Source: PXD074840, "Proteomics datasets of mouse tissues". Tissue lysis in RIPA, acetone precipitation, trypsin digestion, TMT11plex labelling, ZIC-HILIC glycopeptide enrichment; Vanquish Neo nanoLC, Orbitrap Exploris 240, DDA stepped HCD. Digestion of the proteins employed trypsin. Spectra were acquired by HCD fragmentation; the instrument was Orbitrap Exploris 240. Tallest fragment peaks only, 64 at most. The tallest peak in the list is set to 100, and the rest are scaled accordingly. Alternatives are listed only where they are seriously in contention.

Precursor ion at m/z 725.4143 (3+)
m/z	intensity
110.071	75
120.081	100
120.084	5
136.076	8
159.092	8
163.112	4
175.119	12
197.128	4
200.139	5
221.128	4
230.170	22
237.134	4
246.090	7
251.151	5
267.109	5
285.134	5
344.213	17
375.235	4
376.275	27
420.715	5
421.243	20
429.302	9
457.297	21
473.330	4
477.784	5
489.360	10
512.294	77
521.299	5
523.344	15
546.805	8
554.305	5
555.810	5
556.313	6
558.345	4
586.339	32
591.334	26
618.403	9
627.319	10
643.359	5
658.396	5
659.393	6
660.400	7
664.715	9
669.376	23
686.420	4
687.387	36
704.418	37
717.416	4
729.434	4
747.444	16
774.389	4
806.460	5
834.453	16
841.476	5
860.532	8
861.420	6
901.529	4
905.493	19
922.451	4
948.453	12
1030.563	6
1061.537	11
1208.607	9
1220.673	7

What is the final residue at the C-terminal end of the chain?
Lysine, i.e. K.

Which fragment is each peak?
{"immonium F": 120.081, "b7-H2O++": 512.294, "immonium H": 110.071, "b4": 704.418, "y1": 376.275, "b3": 591.334, "whole tag": 230.170, "b5++": 421.243, "y4": 747.444, "y2": 489.360, "y3": 618.403, "immonium W": 159.092, "y5": 860.532, "y8": 1220.673, "b7++": 521.299, "b6++": 477.784, "b5": 841.476, "internal LH": 251.151, "b8-H2O++": 555.810, "y4-H2O": 729.434}

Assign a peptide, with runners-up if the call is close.
[TMT6plex]-VFDLHLSSWLEELK[TMT6plex] (confidence 0.99)